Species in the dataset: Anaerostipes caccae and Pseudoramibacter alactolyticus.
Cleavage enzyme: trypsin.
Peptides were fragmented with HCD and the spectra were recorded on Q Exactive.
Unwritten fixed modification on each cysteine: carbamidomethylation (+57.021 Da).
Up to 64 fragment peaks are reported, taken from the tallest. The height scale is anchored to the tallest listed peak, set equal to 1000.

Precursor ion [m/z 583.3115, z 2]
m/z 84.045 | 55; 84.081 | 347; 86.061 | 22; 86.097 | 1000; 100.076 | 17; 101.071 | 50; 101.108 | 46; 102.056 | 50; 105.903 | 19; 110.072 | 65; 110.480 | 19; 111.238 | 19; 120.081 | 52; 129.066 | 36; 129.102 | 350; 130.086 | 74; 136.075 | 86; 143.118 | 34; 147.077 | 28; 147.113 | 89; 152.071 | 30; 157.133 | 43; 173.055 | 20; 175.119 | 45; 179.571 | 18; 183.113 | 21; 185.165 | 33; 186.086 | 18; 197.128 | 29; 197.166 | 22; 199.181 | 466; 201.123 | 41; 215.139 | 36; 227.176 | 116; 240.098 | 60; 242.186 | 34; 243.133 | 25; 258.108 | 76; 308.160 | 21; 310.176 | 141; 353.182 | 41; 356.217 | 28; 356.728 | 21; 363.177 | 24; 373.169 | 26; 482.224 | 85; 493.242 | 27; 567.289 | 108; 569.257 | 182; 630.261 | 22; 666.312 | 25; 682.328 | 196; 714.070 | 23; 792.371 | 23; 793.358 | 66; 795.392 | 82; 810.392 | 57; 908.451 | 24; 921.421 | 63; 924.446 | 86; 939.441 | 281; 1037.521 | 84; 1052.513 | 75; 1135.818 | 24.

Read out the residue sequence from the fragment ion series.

The 2+ precursor at m/z 583.3115 corresponds to a neutral mass of 1164.608 Da.

y series, C-terminal residue first, counted from water plus a proton (19.018):
y1 147.113: +128.095 = K
y2 310.176: +163.063 = Y
y4 482.224: +172.048 = perhaps D + G (order unknown)
y5 569.257: +87.033 = S
y7 810.392: +241.135 = perhaps L/I + Q (order unknown)
y8 939.441: +129.049 = E
Spacing between the final y ion and MH+: 226.17 = perhaps L/I + L/I

b fragments, read from the N-terminus, starting with one proton (1.007):
b2 227.176: +226.169 = perhaps L/I + L/I
b3 356.217: +129.041 = E

Result: [gap 226.169]E[gap 241.135]S[gap 172.048]YK, incomplete where a mass is shown.

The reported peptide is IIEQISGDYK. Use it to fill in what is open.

226.169: II, 226.168 by calculation
241.135: QI, 241.143 by calculation
172.048: GD, 172.048 by calculation
Total: 1164.603 Da calculated, 1164.608 Da from the precursor.

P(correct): 0.99
Peaks accounted for: 147.113: y1, 310.176: y2, 482.224: y4, 569.257: y5, 810.392: y7, 939.441: y8, 227.176: b2, 356.217: b3, 129.102: y1-H2O, 130.086: y1-NH3, 199.181: a2, 173.055: internal-GD, 183.113: internal-IS-H2O, 201.123: internal-IS, 215.139: internal-IE-CO, 240.098: internal-EQ-H2O, 243.133: internal-IE, 258.108: internal-EQ, 373.169: internal-ISGD, 84.045: imm E-H2O, 84.081: imm K-NH3, 86.097: imm L/I, 101.071: imm Q, 101.108: imm K, 102.056: imm E, 136.075: imm Y